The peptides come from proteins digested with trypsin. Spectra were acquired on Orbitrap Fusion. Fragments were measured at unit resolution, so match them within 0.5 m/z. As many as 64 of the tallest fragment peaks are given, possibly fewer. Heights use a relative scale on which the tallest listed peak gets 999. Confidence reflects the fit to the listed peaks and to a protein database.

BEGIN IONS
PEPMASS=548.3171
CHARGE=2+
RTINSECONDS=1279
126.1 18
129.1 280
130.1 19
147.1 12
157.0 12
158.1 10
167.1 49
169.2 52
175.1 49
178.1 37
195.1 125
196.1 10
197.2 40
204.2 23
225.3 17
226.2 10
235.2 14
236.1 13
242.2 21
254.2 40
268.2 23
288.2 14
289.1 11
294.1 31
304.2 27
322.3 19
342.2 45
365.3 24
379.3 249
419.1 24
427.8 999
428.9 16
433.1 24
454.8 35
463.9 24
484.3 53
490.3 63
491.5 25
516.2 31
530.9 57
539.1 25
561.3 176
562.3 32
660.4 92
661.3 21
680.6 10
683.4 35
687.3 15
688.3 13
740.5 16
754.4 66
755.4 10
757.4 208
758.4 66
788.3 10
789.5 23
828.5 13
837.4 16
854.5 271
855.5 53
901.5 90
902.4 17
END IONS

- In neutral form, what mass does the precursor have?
  Neutral mass: 1094.620 Da; formula: (m/z − 1.00728) × 2.

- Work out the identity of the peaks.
  175.1 y1 | 490.3 y5 | 561.3 y6 | 660.4 y7 | 757.4 y8 | 379.3 y8²⁺ | 854.5 y9 | 427.8 y9²⁺ | 242.2 b2 | 789.5 b9-H2O | 491.5 y5+i | 562.3 y6+i | 661.3 y7+i | 758.4 y8+i | 855.5 y9+i

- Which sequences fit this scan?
  IKPPVAGGSNR (prob. 98%)

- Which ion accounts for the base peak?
  The identity of the m/z 427.8 peak is y9²⁺: the last 9 residues (PPVAGGSNR), charge 2+.

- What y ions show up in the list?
  y1, y5, y6, y7, y8 and y9.

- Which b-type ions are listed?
  b2.

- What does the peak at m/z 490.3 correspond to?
  Peak at m/z 490.3, assigned y5: the last 5 residues (GGSNR), charge 1+.